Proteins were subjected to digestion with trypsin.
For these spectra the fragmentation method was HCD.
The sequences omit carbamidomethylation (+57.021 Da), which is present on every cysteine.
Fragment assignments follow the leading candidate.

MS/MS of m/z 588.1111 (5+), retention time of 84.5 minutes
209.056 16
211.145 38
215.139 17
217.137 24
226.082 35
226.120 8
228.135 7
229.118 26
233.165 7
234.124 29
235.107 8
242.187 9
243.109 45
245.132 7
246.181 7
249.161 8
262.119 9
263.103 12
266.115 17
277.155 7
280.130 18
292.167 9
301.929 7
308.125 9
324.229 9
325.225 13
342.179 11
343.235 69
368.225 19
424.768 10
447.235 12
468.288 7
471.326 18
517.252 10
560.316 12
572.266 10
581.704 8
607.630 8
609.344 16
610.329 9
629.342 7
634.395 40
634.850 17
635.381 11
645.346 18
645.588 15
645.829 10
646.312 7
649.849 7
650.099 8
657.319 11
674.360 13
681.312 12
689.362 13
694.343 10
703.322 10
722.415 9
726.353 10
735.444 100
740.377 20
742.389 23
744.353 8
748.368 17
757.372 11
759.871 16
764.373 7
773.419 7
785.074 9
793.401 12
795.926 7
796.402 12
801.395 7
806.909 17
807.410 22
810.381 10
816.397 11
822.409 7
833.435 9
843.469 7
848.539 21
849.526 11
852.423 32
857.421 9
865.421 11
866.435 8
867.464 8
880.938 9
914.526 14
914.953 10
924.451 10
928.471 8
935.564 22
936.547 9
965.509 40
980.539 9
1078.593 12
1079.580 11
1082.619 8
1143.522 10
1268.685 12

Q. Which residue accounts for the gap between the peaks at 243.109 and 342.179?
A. They sit 99.070 apart, and that matches valine (V) (residue mass 99.068).

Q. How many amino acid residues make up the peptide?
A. 25 amino acid residues.

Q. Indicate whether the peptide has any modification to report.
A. Yep: oxidation on M9.

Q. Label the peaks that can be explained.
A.
246.181	y2+ +VK
343.235	y3+ +P
471.326	y4+ +K
634.395	y5+ +Y
735.444	y6+ +T
368.225	y6++
848.539	y7+ +I
424.768	y7++
935.564	y8+ +S
468.288	y8++
1082.619	y9+ +F
1268.685	y11+ +GE
634.850	y11++
742.389	y19+++
785.074	y20+++ +K
243.109	b2+ +NQ
342.179	b3+ +V
865.421	b22+++
325.225	y3-H2O+
226.082	b2-NH3+

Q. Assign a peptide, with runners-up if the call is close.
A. NQVEIKPEM[Oxidation]IGHYLGEFSITYKPVK (prob. 98%)

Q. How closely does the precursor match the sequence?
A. A theoretical m/z of 588.1103 puts the error at +1.3 ppm.